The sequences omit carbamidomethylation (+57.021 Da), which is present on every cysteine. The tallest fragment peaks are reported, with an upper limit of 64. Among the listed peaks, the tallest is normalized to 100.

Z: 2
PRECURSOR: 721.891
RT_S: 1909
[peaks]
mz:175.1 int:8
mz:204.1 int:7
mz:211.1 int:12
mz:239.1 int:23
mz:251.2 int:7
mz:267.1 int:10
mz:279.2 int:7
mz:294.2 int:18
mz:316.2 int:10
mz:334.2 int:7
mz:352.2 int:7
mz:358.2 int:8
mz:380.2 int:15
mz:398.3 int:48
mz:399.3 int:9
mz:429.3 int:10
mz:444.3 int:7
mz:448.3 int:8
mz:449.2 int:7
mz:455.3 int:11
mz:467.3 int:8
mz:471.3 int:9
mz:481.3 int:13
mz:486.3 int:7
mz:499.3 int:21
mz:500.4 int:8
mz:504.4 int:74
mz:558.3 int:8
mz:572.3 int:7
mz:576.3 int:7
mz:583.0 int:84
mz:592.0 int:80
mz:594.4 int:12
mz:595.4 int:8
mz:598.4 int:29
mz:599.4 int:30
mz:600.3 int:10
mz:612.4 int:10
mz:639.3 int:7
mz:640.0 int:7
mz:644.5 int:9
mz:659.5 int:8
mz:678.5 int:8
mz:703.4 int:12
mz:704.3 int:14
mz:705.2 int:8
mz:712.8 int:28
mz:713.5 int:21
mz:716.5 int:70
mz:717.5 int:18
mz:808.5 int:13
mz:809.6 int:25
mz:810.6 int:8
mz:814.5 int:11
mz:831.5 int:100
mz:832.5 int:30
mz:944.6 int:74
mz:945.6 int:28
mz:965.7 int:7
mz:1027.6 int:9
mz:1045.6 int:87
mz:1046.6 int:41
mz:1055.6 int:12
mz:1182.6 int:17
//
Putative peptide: FLHTLN[Deamidated]GSGLAVGR
Confidence: 0.95
Modified residues: deamidation on N6 | Molecular formula: C64H103N19O19 | Calculated mass: 1441.7678 Da | Cleavages seen: 8 of 13 | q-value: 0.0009 | Residues whose order the peaks leave open: F1-L2, G9-G13
Annotation:
175.1 y1
380.2 b3-H2O
398.3 b3
399.3 b3 iso1
471.3 a4
481.3 b4-H2O
499.3 b4
500.4 b4 iso1
572.3 y6
583.0 y12-H2O 2+
592.0 y12 2+
594.4 b5-H2O
612.4 b5
659.5 y7
712.8 precursor-H2O 2+
716.5 y8
717.5 y8 iso1
814.5 y9-NH3
831.5 y9
832.5 y9 iso1
944.6 y10
945.6 y10 iso1
1027.6 y11-H2O
1045.6 y11
1046.6 y11 iso1
1182.6 y12

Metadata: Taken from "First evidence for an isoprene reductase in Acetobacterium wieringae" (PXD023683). Protease: trypsin. These are HCD spectra acquired on Orbitrap Fusion Lumos. Low-resolution MS/MS; allow 0.5 m/z on fragment masses.